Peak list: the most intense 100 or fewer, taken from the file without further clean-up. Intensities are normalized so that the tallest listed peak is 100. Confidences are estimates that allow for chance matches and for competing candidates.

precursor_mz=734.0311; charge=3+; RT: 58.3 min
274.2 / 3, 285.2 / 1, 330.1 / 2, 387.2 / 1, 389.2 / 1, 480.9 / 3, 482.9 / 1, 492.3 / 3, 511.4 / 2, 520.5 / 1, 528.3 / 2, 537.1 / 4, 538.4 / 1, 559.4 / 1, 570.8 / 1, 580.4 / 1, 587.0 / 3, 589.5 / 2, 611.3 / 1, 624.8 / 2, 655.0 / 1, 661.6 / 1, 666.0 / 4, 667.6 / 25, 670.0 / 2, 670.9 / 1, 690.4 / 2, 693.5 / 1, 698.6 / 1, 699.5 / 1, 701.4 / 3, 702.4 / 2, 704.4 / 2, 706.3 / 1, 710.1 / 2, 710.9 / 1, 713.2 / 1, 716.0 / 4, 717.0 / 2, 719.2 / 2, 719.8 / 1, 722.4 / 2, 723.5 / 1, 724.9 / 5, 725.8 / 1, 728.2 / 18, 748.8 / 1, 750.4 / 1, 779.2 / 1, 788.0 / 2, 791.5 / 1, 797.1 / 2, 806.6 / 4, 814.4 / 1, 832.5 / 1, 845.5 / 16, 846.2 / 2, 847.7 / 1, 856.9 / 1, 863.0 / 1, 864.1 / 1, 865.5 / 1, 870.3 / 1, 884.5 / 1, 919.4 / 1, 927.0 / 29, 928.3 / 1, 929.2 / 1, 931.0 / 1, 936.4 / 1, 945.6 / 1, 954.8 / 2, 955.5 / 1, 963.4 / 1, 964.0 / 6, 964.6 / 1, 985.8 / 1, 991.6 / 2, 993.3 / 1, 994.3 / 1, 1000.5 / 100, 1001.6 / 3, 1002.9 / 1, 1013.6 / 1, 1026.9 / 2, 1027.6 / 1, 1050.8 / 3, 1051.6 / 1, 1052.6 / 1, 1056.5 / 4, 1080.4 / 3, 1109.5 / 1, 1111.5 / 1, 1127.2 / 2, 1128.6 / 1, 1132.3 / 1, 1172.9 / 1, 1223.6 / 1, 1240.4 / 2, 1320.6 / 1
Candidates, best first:
- VTFYDEDSAVLKQDTVDVR	near certain, 99%
Elemental formula: C96H150N24O35
Theoretical neutral mass: 2199.0695 Da
Error: +0.9 ppm
Intensity explained: 64%
Cleavages seen: 10 of 18
Stretches of unproven order: E6-D7, S8-A9, V10-L11, K12-D14, T15-D17, V18-R19
Fragment ions: {"274.2": "y2 +VR", "480.9": "y8 2+", "587.0": "y10 2+ +VL", "666.0": "y12 2+ +SA", "788.0": "y14 2+ +ED", "845.5": "y15 2+ +D", "927.0": "y16 2+ +Y", "1000.5": "y17 2+ +F", "667.6": "y17 3+", "701.4": "y18 3+ +T", "806.6": "b14 2+", "964.0": "b17 2+ +TVD", "728.2": "precursor-H2O 3+"}

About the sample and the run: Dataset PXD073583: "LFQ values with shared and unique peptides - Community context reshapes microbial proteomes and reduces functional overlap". Cell pellets sonicated, proteins separated by SDS-PAGE with in-gel digestion, or S-Trap plus basic pH reversed-phase fractionation for pairwise pellets; supernatants enriched with StrataClean beads then gel. C18 nanoLC, CID data-dependent MS/MS on LTQ Orbitrap, Velos Pro or Elite. Conditions of this sample: medium: YCFA medium. The proteins were cleaved with trypsin. Precursor fragmentation: CID. Low-resolution MS/MS; allow 0.5 m/z on fragment masses.